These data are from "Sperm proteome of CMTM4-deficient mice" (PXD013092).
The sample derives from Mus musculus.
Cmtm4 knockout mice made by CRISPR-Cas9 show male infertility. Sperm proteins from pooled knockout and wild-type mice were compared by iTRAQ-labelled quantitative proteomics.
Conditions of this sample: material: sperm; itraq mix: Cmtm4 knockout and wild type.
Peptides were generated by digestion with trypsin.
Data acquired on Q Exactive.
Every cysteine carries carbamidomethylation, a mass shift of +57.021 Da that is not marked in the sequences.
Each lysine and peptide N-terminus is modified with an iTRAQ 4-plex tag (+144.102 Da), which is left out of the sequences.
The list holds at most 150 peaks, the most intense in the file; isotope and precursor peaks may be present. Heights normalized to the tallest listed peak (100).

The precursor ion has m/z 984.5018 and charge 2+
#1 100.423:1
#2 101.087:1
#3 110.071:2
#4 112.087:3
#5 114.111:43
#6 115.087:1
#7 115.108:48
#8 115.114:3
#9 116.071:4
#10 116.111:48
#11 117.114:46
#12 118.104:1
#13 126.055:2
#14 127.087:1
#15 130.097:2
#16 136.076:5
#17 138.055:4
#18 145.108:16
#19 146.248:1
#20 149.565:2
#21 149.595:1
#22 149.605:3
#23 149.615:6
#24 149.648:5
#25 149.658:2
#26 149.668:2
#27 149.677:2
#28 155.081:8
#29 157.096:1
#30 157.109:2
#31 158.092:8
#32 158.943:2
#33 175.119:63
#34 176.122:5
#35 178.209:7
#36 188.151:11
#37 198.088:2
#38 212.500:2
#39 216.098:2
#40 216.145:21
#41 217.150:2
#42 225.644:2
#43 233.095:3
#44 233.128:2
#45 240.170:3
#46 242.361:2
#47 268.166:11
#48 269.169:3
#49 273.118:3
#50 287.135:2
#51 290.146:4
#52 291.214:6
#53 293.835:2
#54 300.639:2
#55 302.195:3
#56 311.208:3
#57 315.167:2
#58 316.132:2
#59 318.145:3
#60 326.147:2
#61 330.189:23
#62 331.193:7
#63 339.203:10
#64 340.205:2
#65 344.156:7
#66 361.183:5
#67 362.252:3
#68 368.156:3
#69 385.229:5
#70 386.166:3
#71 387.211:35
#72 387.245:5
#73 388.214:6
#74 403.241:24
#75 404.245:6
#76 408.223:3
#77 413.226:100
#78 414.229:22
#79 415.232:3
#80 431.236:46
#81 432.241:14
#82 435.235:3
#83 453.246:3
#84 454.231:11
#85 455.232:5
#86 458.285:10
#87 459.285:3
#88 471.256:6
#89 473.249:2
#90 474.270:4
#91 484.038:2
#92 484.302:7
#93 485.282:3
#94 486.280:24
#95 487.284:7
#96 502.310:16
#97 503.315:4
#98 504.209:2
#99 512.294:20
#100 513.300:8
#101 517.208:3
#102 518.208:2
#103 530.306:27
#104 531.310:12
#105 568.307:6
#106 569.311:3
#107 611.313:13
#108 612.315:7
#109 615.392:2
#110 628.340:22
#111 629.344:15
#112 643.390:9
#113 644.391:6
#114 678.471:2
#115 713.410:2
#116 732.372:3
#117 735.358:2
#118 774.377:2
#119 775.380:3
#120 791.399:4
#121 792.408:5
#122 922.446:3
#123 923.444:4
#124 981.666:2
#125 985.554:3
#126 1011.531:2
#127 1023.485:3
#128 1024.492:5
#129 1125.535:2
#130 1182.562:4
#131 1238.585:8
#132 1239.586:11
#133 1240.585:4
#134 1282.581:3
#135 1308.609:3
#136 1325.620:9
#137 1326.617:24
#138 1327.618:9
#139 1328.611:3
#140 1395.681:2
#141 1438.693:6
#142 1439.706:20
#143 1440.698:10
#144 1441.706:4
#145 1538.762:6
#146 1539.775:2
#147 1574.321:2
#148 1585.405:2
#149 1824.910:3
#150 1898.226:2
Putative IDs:
  ANTVLSGGTTMYPGIADR (prob. 50%)
  ANTVLSGGTTMYPGLADR (prob. 50%)
Assigned peaks (top candidate): 112.09 -> Imm-R-NH3, 114.11 -> reporter, 115.11 -> reporter, 115.11 -> reporter, 116.11 -> reporter, 117.11 -> reporter, 127.09 -> int(PG-CO), 136.08 -> Imm-Y, 145.11 -> cleaved tag, 155.08 -> int(PG), 157.11 -> y(1)-H2O, 158.09 -> y(1)-NH3, 175.12 -> y(1), 176.12 -> y(1) 13C, 188.15 -> a(1), 198.09 -> int(NT-H2O), 216.10 -> int(NT), 216.15 -> b(1), 217.15 -> b(1) 13C, 233.10 -> int(TM), 268.17 -> int(PGI), 269.17 -> int(PGI) 13C, 273.12 -> y(2)-NH3, 290.15 -> y(2), 302.20 -> a(2), 315.17 -> int(NTV), 318.15 -> int(YPG), 330.19 -> b(2), 331.19 -> b(2) 13C, 339.20 -> int(PGIA), 340.21 -> int(PGIA) 13C, 344.16 -> y(3)-NH3, 361.18 -> y(3), 403.24 -> a(3), 404.25 -> a(3) 13C, 413.23 -> b(3)-H2O, 414.23 -> b(3)-H2O 13C, 415.23 -> b(3)-H2O 13C2, 431.24 -> b(3), 432.24 -> b(3) 13C, 454.23 -> int(PGIAD), 455.23 -> int(PGIAD) 13C, 474.27 -> y(4), 502.31 -> a(4), 503.32 -> a(4) 13C, 512.29 -> b(4)-H2O, 513.30 -> b(4)-H2O 13C, 530.31 -> b(4), 531.31 -> b(4) 13C, 611.31 -> y(6)-NH3, 612.32 -> y(6)-NH3 13C, 615.39 -> a(5), 628.34 -> y(6), 629.34 -> y(6) 13C, 643.39 -> b(5), 644.39 -> b(5) 13C, 774.38 -> y(7)-NH3, 791.40 -> y(7), 922.45 -> y(8), 1023.49 -> y(9), 1238.59 -> y(12), 1239.59 -> y(12) 13C, 1240.59 -> y(12) 13C2, 1325.62 -> y(13), 1438.69 -> y(14)